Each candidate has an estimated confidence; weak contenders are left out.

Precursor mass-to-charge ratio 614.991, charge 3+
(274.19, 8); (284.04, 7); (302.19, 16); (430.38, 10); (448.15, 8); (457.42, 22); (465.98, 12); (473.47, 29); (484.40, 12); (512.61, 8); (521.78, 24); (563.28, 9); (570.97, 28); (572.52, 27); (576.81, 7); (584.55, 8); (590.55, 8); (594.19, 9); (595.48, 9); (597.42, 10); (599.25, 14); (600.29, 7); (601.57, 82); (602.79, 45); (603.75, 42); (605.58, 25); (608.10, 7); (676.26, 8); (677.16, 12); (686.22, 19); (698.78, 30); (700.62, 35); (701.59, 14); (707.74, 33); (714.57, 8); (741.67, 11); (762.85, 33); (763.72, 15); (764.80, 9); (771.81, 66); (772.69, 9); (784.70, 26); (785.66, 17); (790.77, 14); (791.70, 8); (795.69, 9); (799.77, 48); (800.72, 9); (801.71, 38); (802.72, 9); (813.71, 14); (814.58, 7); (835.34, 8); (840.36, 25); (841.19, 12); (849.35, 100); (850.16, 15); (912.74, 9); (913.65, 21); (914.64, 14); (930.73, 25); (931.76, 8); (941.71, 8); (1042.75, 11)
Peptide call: DWKPGSLEETVQNLVK (99%)
Mods: none
Neutral mass: 1841.951 Da
Residues the ladder does not order: P4-E8, N13-L14
Fragment ions:
  274.19 a2+
  430.38 b3+
  465.98 y8++
  473.47 y4+
  572.52 b10++
  576.81 y15+++
  601.57 y5+
  677.16 b12-H2O++
  686.22 b12++
  700.62 y6+
  701.59 y6+ iso1
  707.74 y13++
  771.81 y14++
  784.70 b7+ or y7-NH3+
  790.77 b14-H2O++
  799.77 b14++
  801.71 y7+
  802.72 y7+ iso1
  849.35 b15++
  912.74 y8-H2O+
  913.65 b8+
  914.64 b8+ iso1
  930.73 y8+
  931.76 y8+ iso1
  1042.75 b9+ or y9-NH3+

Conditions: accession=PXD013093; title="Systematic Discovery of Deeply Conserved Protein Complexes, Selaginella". The specimen is from Selaginella moellendorffii. Experimental condition: run type: fraction series; material: green tissue; extract: native protein extract, size exclusion chromatography; fraction: SEC fraction 23. The enzyme used for digestion was trypsin. The experiment used Orbitrap Fusion Lumos as its mass spectrometer. The fragment scans are low resolution (about ±0.5 m/z).